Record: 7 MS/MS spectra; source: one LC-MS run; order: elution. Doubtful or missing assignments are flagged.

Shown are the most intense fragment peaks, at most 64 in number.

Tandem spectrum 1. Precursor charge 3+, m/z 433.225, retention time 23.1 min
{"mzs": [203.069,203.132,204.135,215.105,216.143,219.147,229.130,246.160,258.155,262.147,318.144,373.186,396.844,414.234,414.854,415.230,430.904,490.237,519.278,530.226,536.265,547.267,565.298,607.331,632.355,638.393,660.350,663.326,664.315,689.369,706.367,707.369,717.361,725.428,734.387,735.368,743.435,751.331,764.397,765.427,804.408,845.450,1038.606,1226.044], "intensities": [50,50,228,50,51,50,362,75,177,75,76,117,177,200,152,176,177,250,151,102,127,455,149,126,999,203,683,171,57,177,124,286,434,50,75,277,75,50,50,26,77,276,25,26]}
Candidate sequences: not identified

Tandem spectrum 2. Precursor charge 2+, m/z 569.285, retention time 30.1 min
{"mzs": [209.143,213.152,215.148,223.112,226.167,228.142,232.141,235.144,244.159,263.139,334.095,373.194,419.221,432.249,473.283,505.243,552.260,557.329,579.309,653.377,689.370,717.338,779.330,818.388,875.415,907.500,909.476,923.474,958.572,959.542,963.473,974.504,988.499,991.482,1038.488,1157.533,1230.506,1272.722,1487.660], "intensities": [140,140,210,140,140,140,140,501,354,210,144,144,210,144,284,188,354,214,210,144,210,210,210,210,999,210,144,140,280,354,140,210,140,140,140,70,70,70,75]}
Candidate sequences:
* YVGESEANIR, 70%
* none of these, 30%
Ions assigned: 235.144 = a2, 263.139 = b2, 473.283 = y4, 689.370 = y6, 818.388 = y7, 875.415 = y8, 974.504 = y9

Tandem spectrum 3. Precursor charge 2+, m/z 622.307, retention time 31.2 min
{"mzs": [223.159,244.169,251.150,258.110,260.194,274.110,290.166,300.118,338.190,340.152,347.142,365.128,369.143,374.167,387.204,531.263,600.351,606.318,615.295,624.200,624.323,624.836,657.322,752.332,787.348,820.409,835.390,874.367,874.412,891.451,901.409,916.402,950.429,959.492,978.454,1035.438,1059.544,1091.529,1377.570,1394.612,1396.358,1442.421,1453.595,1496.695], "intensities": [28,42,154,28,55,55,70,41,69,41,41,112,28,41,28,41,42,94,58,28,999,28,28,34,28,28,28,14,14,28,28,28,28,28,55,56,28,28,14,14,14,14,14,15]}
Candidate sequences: none found

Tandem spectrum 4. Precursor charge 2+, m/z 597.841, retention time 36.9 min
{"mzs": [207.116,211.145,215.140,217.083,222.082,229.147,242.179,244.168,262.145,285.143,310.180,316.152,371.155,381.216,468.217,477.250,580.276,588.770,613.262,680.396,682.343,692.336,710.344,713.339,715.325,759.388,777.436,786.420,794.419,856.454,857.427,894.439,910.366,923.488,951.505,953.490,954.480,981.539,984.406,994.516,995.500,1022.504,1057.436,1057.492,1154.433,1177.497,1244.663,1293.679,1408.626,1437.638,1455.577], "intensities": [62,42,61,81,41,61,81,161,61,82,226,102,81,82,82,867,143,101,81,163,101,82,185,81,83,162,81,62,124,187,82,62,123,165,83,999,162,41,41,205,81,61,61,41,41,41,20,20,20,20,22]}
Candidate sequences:
* LKPPSADELPK, 70%
* none of these, 30%
Ions assigned: 244.168 = y2, 371.155 = internal PSAD, 477.250 = y9^2+, 759.388 = y7, 856.454 = y8, 951.505 = b9, 953.490 = y9

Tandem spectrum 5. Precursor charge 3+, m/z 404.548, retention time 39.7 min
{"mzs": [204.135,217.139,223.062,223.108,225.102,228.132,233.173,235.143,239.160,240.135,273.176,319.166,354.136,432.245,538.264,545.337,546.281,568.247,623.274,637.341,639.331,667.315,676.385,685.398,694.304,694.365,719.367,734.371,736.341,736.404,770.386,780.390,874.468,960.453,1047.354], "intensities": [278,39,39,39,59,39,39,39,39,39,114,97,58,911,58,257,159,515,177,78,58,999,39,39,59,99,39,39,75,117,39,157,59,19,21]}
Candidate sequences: no peptide assigned

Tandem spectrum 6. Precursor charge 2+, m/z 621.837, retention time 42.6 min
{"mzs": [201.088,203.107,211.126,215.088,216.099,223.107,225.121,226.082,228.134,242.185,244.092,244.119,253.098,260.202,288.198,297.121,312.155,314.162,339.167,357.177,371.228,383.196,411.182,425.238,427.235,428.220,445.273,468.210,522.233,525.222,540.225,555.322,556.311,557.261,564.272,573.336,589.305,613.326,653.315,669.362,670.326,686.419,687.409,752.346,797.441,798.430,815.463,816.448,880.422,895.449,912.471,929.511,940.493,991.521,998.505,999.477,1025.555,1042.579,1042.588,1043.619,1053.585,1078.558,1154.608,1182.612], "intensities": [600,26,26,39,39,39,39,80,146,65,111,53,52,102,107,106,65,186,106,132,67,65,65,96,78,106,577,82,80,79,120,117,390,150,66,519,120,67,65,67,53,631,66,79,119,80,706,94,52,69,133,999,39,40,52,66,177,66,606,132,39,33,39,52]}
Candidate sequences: no reliable match

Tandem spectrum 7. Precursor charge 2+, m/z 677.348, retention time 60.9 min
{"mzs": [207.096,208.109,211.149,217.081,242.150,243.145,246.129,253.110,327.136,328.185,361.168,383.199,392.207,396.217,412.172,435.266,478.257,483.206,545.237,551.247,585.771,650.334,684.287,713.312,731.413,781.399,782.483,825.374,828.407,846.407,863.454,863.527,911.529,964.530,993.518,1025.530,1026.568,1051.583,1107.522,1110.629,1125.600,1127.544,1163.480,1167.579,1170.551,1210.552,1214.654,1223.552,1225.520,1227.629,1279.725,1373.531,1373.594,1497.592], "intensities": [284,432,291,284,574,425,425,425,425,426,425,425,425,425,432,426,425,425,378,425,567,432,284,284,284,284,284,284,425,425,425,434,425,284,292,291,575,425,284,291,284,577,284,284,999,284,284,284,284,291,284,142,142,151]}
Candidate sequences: unidentified

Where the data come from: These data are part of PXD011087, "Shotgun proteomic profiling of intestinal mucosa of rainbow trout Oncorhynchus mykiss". This one is from Oncorhynchus mykiss. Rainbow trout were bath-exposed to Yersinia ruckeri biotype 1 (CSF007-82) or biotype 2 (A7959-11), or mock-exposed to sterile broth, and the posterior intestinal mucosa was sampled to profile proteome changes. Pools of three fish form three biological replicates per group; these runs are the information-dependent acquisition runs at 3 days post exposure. The sample: material: posterior intestinal mucosa; treatment: Yersinia ruckeri biotype 2 (A7959-11) bath exposure; time: 3 days post exposure; extract: FASP tryptic digest. Digestion was done with trypsin. The data come from TripleTOF 5600.